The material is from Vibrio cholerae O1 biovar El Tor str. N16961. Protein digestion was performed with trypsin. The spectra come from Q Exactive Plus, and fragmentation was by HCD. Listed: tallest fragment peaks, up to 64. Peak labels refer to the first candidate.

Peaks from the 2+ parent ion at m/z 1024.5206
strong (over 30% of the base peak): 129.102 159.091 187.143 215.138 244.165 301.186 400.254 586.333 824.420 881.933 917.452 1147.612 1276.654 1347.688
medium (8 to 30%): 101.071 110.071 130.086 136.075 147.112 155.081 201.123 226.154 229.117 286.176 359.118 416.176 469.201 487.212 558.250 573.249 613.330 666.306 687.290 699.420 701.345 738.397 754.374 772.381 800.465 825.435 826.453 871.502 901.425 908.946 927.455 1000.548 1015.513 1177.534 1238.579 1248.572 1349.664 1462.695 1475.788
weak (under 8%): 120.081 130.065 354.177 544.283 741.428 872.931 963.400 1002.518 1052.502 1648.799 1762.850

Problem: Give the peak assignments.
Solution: imm. F at 120.081, y(1)-H2O at 129.102, y(1)-NH3 at 130.086, y(1) at 147.112, int. GP at 155.081, imm. W at 159.091, a(2) at 187.143, b(2) at 215.138, y(2)-H2O at 226.154, y(2) at 244.165, b(3) at 286.176, y(3) at 301.186, int. AN(+0.98)GD at 359.118, y(4) at 400.254, int. N(+0.98)GDK at 416.176, b(6) at 573.249, y(5) at 586.333, b(13)-H2O++ at 666.306, y(6) at 699.420, b(7) at 701.345, y(13)++ at 738.397, b(8)-H2O at 754.374, b(8) at 772.381, y(7) at 800.465, y(15)++ at 824.420, y(8) at 871.502, y(16)-H2O++ at 872.931, y(16)++ at 881.933, b(9) at 901.425, y(17)-NH3++ at 908.946, y(17)++ at 917.452, y(9) at 1000.548, precursor-H2O++ at 1015.513, y(10) at 1147.612, b(11) at 1177.534, b(12) at 1248.572, y(11) at 1276.654, y(12) at 1347.688, b(14) at 1462.695, y(13) at 1475.788, y(16) at 1762.850

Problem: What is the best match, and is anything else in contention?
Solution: TIAN(+0.98)GDKAEFEATLWVGPK
Assignment confidence: secure

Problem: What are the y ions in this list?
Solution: y1, y2, y3, y4, y5, y6, y7, y8, y9, y10, y11, y12, y13, y15, y16 and y17.

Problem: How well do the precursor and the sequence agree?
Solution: Computed m/z 1024.5204, giving +0.2 ppm error.